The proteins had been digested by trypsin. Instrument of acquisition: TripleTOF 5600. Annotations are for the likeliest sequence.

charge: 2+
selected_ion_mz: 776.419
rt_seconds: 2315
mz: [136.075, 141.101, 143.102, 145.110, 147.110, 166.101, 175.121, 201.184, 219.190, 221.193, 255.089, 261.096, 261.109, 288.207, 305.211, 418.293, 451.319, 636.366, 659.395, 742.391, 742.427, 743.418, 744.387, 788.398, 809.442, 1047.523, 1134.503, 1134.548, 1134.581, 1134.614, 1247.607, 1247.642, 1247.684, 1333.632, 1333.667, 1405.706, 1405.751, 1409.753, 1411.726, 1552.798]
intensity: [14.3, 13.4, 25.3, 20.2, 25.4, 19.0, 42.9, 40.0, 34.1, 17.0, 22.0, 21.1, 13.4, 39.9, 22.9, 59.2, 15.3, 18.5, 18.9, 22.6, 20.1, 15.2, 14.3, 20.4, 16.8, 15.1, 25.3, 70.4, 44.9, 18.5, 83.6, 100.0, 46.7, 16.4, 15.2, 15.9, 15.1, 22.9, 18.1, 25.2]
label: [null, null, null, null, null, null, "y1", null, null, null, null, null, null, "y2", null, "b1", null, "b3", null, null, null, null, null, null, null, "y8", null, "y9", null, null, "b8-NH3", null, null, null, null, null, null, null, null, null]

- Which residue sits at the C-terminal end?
  R, that is, arginine.

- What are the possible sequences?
  [iTRAQ8plex]-ISMQELEELR [99%]

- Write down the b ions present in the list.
  b1 and b3.